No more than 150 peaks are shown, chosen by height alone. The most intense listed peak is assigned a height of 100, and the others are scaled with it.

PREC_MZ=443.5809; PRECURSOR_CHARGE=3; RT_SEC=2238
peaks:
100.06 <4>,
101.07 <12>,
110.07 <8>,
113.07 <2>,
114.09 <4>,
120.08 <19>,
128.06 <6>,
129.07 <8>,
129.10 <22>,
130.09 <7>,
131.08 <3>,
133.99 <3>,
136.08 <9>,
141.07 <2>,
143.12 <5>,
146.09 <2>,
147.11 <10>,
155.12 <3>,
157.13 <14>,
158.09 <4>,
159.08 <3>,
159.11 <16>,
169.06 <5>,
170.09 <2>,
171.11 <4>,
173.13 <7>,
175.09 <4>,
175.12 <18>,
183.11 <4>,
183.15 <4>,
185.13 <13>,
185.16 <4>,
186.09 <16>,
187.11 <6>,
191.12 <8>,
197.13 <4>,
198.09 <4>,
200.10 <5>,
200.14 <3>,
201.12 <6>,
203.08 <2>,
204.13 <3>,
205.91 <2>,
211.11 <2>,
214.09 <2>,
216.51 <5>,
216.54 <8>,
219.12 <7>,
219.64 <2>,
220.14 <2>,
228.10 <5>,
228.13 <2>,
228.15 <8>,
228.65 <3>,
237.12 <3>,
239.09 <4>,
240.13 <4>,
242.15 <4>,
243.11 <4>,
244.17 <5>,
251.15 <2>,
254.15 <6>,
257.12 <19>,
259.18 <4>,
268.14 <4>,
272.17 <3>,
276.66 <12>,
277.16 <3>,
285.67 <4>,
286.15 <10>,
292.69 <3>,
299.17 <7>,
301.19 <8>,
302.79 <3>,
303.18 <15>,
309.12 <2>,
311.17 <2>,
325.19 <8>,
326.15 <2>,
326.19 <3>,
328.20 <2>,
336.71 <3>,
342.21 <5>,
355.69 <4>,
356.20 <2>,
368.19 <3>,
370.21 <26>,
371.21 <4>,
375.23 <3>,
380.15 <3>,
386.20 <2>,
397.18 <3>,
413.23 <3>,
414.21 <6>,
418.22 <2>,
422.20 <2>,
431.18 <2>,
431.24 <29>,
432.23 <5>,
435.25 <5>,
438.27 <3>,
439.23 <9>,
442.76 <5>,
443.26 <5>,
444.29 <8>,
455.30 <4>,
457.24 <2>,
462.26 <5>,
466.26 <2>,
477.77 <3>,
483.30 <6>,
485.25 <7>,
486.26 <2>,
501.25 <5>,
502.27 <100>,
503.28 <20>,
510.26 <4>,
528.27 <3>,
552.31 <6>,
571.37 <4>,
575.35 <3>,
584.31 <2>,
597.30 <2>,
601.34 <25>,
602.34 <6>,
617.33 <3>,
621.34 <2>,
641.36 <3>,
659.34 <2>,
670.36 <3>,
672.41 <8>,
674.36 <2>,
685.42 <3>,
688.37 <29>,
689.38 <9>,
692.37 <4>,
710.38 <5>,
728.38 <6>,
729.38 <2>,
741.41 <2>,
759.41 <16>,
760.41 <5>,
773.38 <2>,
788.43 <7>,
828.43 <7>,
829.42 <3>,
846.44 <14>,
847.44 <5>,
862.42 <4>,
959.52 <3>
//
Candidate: IAGQISASVAQQR
Estimated probability: 99%
Error: +0.0 ppm
Backbone bonds with an ion: 11 of 12
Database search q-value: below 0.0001
Protein match: E3 ubiquitin-protein ligase MYCBP2 (Mycbp2, Q7TPH6)
Location: 3951-3963
Organism: Mus musculus
Order taken from the database: I1-A2
Labelled peaks:
imm. Q: 101.07
int. AG: 129.07
int. SA-CO: 131.08
int. SA-H2O: 141.07
int. VA-CO: 143.12
a2: 157.13
y1-NH3: 158.09
int. SA: 159.08
int. SV-CO: 159.11
int. VA: 171.11
int. IS-CO: 173.13
y1: 175.12
int. IS-H2O: 183.11
b2: 185.13
int. GQ: 186.09
int. SV: 187.11
int. AQ: 200.10
int. IS: 201.12
b3: 242.15
int. QQ: 257.12
y2-NH3: 286.15
int. GQI: 299.17
y2: 303.18
a4: 342.21
b4: 370.21
b4 isotope: 371.21
int. GQIS: 386.20
y3-H2O: 413.23
y3-NH3: 414.21
y3: 431.24
a5: 455.30
b5-NH3: 466.26
b5: 483.30
y4-NH3: 485.25
y4: 502.27
y4 isotope: 503.28
b6-H2O: 552.31
y5-NH3: 584.31
y5: 601.34
y5 isotope: 602.34
b7: 641.36
y6-H2O: 670.36
y6: 688.37
y6 isotope: 689.38
b8-H2O: 710.38
y7: 759.41
y7 isotope: 760.41
y8-H2O: 828.43
y8-NH3: 829.42
y8: 846.44
y8 isotope: 847.44
y9: 959.52

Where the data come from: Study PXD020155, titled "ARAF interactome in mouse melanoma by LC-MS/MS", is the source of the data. The sample was obtained from Mus musculus. Sample conditions: strain: NRAS-mutated mouse melanoma cells; material: cultured melanoma cells; medium: HAM F-12 with 10% fetal bovine serum; extract: anti-ARAF immunoprecipitation, on-bead tryptic digest. Peptides were produced with trypsin as the protease. The peptide ions were fragmented by HCD; the mass spectrometer was Q Exactive HF-X.